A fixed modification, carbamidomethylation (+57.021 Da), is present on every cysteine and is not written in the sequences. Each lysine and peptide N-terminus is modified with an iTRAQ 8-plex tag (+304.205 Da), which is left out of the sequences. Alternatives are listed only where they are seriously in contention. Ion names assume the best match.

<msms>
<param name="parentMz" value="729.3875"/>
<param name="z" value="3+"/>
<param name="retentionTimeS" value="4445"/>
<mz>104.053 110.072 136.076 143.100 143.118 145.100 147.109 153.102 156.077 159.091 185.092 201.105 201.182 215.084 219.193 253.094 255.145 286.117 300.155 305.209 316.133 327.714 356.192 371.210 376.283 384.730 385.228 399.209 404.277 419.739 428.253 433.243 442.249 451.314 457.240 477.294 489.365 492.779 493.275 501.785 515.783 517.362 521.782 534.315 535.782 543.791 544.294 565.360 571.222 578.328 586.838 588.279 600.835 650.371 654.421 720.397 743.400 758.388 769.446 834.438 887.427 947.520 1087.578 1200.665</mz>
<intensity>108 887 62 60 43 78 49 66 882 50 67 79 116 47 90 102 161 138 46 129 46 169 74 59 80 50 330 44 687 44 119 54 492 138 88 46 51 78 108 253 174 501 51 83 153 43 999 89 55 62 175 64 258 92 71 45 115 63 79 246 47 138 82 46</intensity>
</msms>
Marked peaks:
y1: 156.077
y2: 255.145
y3: 356.192
y4: 457.240
y5: 588.279
y7: 758.388
y8: 887.427
b1: 404.277
b2: 517.362
b3: 654.421
b3++: 327.714
b4: 769.446
b4++: 385.228
b5++: 442.249
b6++: 515.783
b7: 1087.578
b7++: 544.294
b8: 1200.665
b8++: 600.835
b9++: 650.371
b11++: 743.400
b5-H2O++: 433.243
b7-NH3++: 535.782
a1: 376.283
a2: 489.365
internal HD: 253.094
internal EGL: 300.155
imm M: 104.053
imm H: 110.072
intact tag: 305.209
Best hit: VIHDNFGIVEGLMTTVH
Probability: 99%
Modifications: only the fixed ones; Precursor error: -4.6 ppm; Intensity explained: 71%; Cleavages seen: 16 of 16; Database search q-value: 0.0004; Residues whose order the peaks leave open: none

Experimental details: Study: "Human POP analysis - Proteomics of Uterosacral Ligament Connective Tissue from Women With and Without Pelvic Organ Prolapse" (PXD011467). The origin of the sample is Homo sapiens. Recorded for this sample: material: uterosacral ligament connective tissue. Digestion was done with trypsin. Instrument: Q Exactive.